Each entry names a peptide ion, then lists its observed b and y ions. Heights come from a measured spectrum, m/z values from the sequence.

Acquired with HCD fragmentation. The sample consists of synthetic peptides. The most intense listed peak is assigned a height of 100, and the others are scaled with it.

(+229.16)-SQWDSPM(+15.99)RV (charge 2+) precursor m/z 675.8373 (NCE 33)
<pre>
317.202 / 8 "b(1)"
445.261 / 8 "b(2)"
605.308 / 56 "y(5)"
617.298 / 8 "b(8)²⁺"
631.340 / 4 "b(3)"
746.367 / 100 "b(4)"
833.399 / 16 "b(5)"
</pre>

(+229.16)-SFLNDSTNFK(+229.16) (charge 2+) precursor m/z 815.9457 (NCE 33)
<pre>
317.202 / 47 "b(1)"
376.276 / 43 "y(1)"
464.271 / 49 "b(2)"
523.344 / 28 "y(2)"
577.355 / 36 "b(3)"
637.387 / 21 "y(3)"
691.398 / 20 "b(4)"
738.435 / 15 "y(4)"
806.425 / 100 "b(5)"
825.467 / 86 "y(5)"
893.457 / 12 "b(6)"
940.494 / 18 "y(6)"
994.504 / 8 "b(7)"
1054.537 / 29 "y(7)"
1108.547 / 15 "b(8)"
1167.621 / 18 "y(8)"
1255.616 / 8 "b(9)"
1314.689 / 10 "y(9)"
</pre>

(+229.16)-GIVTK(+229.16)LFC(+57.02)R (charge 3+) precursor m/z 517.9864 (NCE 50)
<pre>
175.119 / 71 "y(1)"
287.192 / 66 "b(1)"
335.150 / 15 "y(2)"
400.276 / 100 "b(2)"
479.328 / 37 "b(5)²⁺"
482.218 / 12 "y(3)"
499.344 / 49 "b(3)"
527.307 / 3 "y(6)²⁺"
535.871 / 3 "b(6)²⁺"
576.842 / 2 "y(7)²⁺"
595.302 / 13 "y(4)"
600.392 / 27 "b(4)"
952.560 / 1 "y(5)"
1053.608 / 1 "y(6)"
1152.676 / 2 "y(7)"
</pre>

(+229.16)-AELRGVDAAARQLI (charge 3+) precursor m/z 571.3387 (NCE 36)
<pre>
132.102 / 7 "y(1)"
245.186 / 5 "y(2)"
301.207 / 5 "b(1)"
350.221 / 17 "b(4)²⁺"
373.245 / 1 "y(3)"
378.732 / 3 "b(5)²⁺"
428.266 / 2 "b(6)²⁺"
429.246 / 1 "y(8)²⁺"
430.250 / 33 "b(2)"
485.780 / 100 "b(7)²⁺"
521.298 / 7 "b(8)²⁺"
529.346 / 1 "y(4)"
543.334 / 7 "b(3)"
556.817 / 16 "b(9)²⁺"
585.341 / 6 "y(11)²⁺"
592.335 / 11 "b(10)²⁺"
600.383 / 5 "y(5)"
641.883 / 26 "y(12)²⁺"
670.386 / 5 "b(11)²⁺"
671.420 / 6 "y(6)"
706.404 / 1 "y(13)²⁺"
742.457 / 29 "y(7)"
857.484 / 6 "y(8)"
1013.574 / 4 "y(10)"
</pre>

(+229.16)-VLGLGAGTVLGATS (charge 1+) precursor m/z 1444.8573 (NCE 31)
<pre>
207.098 / 1 "y(2)"
329.239 / 56 "b(1)"
442.323 / 59 "b(2)"
448.240 / 5 "y(5)"
499.344 / 55 "b(3)"
547.309 / 2 "y(6)"
612.428 / 82 "b(4)"
669.450 / 63 "b(5)"
740.487 / 74 "b(6)"
776.415 / 2 "y(9)"
797.508 / 41 "b(7)"
833.436 / 3 "y(10)"
898.556 / 100 "b(8)"
946.520 / 2 "y(11)"
997.624 / 90 "b(9)"
1003.542 / 4 "y(12)"
1110.708 / 80 "b(10)"
1116.626 / 4 "y(13)"
1167.730 / 42 "b(11)"
1238.767 / 37 "b(12)"
1339.815 / 17 "b(13)"
</pre>

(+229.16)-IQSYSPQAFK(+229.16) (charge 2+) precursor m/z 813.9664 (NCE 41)
<pre>
343.254 / 100 "b(1)"
376.276 / 79 "y(1)"
471.313 / 85 "b(2)"
523.344 / 52 "y(2)"
558.345 / 71 "b(3)"
594.381 / 47 "y(3)"
721.408 / 44 "b(4)"
722.440 / 16 "y(4)"
808.440 / 47 "b(5)"
819.493 / 62 "y(5)"
905.493 / 3 "b(6)"
906.525 / 18 "y(6)"
1033.552 / 15 "b(7)"
1069.588 / 4 "y(7)"
1104.589 / 6 "b(8)"
1156.620 / 6 "y(8)"
1251.657 / 2 "b(9)"
1284.679 / 3 "y(9)"
</pre>

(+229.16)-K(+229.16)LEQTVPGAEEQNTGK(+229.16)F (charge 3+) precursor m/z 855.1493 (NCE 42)
<pre>
166.086 / 2 "y(1)"
294.218 / 13 "b(1)²⁺"
350.760 / 8 "b(2)²⁺"
415.281 / 85 "b(3)²⁺"
479.310 / 100 "b(4)²⁺"
523.344 / 15 "y(2)"
529.834 / 74 "b(5)²⁺"
579.368 / 17 "b(6)²⁺"
580.366 / 35 "y(3)"
587.428 / 34 "b(1)"
656.405 / 3 "b(8)²⁺"
681.413 / 24 "y(4)"
700.512 / 9 "b(2)"
795.456 / 18 "y(5)"
829.555 / 29 "b(3)"
923.515 / 8 "y(6)"
957.613 / 30 "b(4)"
1052.557 / 5 "y(7)"
1058.661 / 18 "b(5)"
1157.729 / 3 "b(6)"
1181.600 / 2 "y(8)"
1252.637 / 2 "y(9)"
1309.659 / 2 "y(10)"
1406.711 / 6 "y(11)"
</pre>

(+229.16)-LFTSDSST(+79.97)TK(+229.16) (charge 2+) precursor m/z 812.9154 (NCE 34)
<pre>
343.254 / 100 "b(1)"
376.276 / 81 "y(1)"
477.323 / 88 "y(2)"
490.323 / 58 "b(2)"
591.370 / 28 "b(3)"
678.402 / 18 "b(4)"
793.429 / 96 "b(5)"
832.401 / 5 "y(5)"
880.461 / 19 "b(6)"
967.493 / 10 "b(7)"
</pre>

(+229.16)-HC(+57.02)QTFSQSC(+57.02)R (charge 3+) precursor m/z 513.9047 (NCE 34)
<pre>
175.119 / 11 "y(1)"
184.118 / 5 "b(1)²⁺"
264.134 / 11 "b(2)²⁺"
328.163 / 47 "b(3)²⁺"
335.150 / 5 "y(2)"
367.229 / 47 "b(1)"
378.687 / 29 "b(4)²⁺"
422.182 / 28 "y(3)"
527.260 / 29 "b(2)"
550.240 / 30 "y(4)"
637.272 / 100 "y(5)"
655.318 / 14 "b(3)"
756.366 / 15 "b(4)"
784.341 / 57 "y(6)"
885.388 / 31 "y(7)"
</pre>

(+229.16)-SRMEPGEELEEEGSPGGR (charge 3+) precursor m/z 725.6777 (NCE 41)
<pre>
175.119 / 38 "y(1)"
193.611 / 8 "y(4)²⁺"
232.140 / 6 "y(2)"
237.155 / 34 "b(2)²⁺"
289.162 / 9 "y(3)"
302.676 / 5 "b(3)²⁺"
317.202 / 6 "b(1)"
367.197 / 45 "b(4)²⁺"
386.215 / 70 "y(4)"
415.723 / 7 "b(5)²⁺"
444.234 / 15 "b(6)²⁺"
473.247 / 14 "y(5)"
473.303 / 8 "b(2)"
508.755 / 63 "b(7)²⁺"
530.268 / 87 "y(6)"
573.277 / 100 "b(8)²⁺"
604.344 / 5 "b(3)"
629.819 / 31 "b(9)²⁺"
659.311 / 52 "y(7)"
694.340 / 46 "b(10)²⁺"
733.386 / 23 "b(4)"
758.861 / 24 "b(11)²⁺"
788.353 / 50 "y(8)"
823.383 / 10 "b(12)²⁺"
851.893 / 6 "b(13)²⁺"
887.461 / 7 "b(6)"
895.409 / 2 "b(14)²⁺"
917.396 / 42 "y(9)"
1000.957 / 4 "b(17)²⁺"
1016.503 / 20 "b(7)"
1030.480 / 21 "y(10)"
1145.546 / 22 "b(8)"
1159.523 / 9 "y(11)"
1258.630 / 3 "b(9)"
1288.565 / 2 "y(12)"
1345.587 / 5 "y(13)"
1387.672 / 3 "b(10)"
1442.639 / 12 "y(14)"
1571.682 / 1 "y(15)"
</pre>